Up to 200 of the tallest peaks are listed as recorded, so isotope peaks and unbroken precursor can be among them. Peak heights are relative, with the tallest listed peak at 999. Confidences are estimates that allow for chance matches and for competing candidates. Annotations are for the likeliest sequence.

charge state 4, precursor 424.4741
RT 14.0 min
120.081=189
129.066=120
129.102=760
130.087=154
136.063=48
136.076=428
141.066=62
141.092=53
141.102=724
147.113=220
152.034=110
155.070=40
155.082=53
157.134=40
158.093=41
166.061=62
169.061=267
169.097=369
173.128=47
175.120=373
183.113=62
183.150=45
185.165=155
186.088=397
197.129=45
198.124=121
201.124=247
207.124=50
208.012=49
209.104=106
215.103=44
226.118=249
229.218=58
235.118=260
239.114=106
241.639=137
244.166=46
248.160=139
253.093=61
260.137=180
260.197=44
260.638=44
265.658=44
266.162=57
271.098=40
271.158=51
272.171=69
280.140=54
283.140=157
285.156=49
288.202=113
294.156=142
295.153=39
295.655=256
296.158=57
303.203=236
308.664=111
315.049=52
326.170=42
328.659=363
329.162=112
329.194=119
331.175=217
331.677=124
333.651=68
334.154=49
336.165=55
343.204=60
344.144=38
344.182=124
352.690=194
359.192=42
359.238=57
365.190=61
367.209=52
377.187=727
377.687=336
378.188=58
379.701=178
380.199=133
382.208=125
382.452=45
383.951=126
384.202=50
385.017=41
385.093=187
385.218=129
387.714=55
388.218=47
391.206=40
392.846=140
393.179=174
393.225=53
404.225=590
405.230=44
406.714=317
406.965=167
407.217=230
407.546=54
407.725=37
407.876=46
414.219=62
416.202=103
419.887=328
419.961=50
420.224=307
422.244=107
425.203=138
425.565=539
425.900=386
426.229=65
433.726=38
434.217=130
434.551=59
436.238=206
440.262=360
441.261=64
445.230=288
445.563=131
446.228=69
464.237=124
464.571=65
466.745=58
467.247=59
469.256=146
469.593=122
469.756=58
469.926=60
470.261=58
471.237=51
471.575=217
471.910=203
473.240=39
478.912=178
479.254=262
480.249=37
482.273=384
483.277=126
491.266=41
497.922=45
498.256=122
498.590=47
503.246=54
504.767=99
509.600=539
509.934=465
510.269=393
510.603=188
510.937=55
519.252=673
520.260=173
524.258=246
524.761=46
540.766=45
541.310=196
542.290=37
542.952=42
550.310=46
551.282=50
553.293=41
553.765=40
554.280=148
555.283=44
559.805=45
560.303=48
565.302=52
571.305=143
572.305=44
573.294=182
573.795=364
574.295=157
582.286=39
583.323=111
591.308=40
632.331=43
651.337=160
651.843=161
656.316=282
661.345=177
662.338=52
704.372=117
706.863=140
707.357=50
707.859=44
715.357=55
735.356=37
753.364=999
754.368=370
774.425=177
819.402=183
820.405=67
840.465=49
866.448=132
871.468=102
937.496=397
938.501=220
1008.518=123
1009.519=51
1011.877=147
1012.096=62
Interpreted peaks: 175.120 = y1 +R; 404.225 = y4 +SAA; 519.252 = y5 +D; 656.316 = y6 +H; 328.659 = y6^2+; 753.364 = y7 +P; 377.187 = y7^2+; 866.448 = y8 +L; 433.726 = y8^2+; 937.496 = y9 +A; 1008.518 = y10 +A; 504.767 = y10^2+; 573.294 = y11^2+ +H; 651.337 = y13^2+ +GV; 509.600 = y15^3+ +PQ; 382.452 = y15^4+; 406.714 = y16^4+ +P; 169.097 = b2 +AP; 344.182 = b7^2+; 379.701 = b8^2+ +A; 158.093 = y1-NH3; 735.356 = y7-H2O; 706.863 = y14-NH3^2+; 141.102 = a2; 280.140 = int HAA; 283.140 = int PQG; 285.156 = int QGV; 294.156 = int GVH; 365.190 = int GVHA; 382.208 = int PQGV; 393.225 = int HAAL; 329.162 = y6^2+ 13C; 377.687 = y7^2+ 13C; 378.188 = y7^2+ 13C2; 380.199 = b8^2+ 13C; 405.230 = y4 13C; 406.965 = y16^4+ 13C; 407.217 = y16^4+ 13C2; 509.934 = y15^3+ 13C; 510.269 = y15^3+ 13C2; 510.603 = y15^3+ 13C3; 520.260 = y5 13C; 651.843 = y13^2+ 13C; 754.368 = y7 13C; 938.501 = y9 13C; 1009.519 = y10 13C
Candidates, best first:
1) APPQGVHAALPHDSAAR	99%
Chemical formula: C73H115N25O22 | Calculated monoisotopic mass: 1693.8649 Da | Precursor error: +1.4 ppm | Backbone bonds with an ion: 12 of 16 | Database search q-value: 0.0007 | From protein: Xanthine dehydrogenase large subunit (CCNA_02701, A0A0H3CAI4) | Residues: 12-28 | Protein's organism: Caulobacter vibrioides

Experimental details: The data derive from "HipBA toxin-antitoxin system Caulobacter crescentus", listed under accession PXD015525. The sample derives from Caulobacter vibrioides NA1000. The study examines three hipBA toxin-antitoxin modules in Caulobacter crescentus and their role in antibiotic persistence and phosphorylation of aminoacyl-tRNA synthetases. These runs are an initial phosphoproteome of unstressed wild-type NA1000 in exponential growth, analysed as strong cation exchange fractions enriched for phosphopeptides. Recorded for this sample: strain: NA1000; material: cells; genotype: wild type; time: exponential phase; medium: PYE; extract: SCX fraction, IMAC phosphopeptide enrichment. The peptides come from proteins digested with trypsin. Fragmentation by HCD; spectra measured on Q Exactive.